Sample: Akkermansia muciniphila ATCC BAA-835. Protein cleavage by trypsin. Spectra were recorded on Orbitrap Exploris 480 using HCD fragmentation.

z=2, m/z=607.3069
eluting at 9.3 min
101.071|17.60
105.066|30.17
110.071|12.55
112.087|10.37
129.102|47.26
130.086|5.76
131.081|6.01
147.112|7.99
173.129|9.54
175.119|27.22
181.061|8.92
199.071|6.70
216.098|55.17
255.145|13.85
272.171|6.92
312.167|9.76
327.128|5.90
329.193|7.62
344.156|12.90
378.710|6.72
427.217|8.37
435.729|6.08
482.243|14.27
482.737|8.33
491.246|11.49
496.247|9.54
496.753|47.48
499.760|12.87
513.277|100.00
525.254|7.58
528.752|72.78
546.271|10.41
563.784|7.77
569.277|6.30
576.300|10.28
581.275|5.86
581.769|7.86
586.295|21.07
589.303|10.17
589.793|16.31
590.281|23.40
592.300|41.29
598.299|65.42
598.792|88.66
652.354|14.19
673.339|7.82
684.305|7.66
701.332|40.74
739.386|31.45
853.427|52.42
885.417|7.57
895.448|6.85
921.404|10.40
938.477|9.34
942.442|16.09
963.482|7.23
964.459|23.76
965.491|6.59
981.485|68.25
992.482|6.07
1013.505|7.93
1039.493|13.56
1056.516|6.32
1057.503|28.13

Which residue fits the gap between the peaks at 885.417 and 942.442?
Subtraction gives 57.025, which matches the residue mass of glycine (G) (57.021).

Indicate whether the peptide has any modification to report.
The answer is no.

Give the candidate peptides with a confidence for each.
SQQNSRPSGPR
Confidence in the match: 99%

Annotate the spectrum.
imm. Q = 101.071, imm. R-NH3 = 112.087, y1 = 175.119, b2-NH3 = 199.071, b2 = 216.098, y2-NH3 = 255.145, y2 = 272.171, y3-NH3 = 312.167, b3-NH3 = 327.128, y3 = 329.193, b3 = 344.156, y7^2+ = 378.710, y8-NH3^2+ = 427.217, y8^2+ = 435.729, y9-NH3^2+ = 491.246, y5-NH3 = 496.247, y9^2+ = 499.760, y5 = 513.277, y10^2+ = 563.784, precursor-H2O^2+ = 598.299, precursor-NH3^2+ = 598.792, y6-NH3 = 652.354, a6 = 673.339, b6-NH3 = 684.305, b6 = 701.332, y7-NH3 = 739.386, y8-NH3 = 853.427, b8 = 885.417, b9 = 942.442, y9-NH3 = 981.485, b10 = 1039.493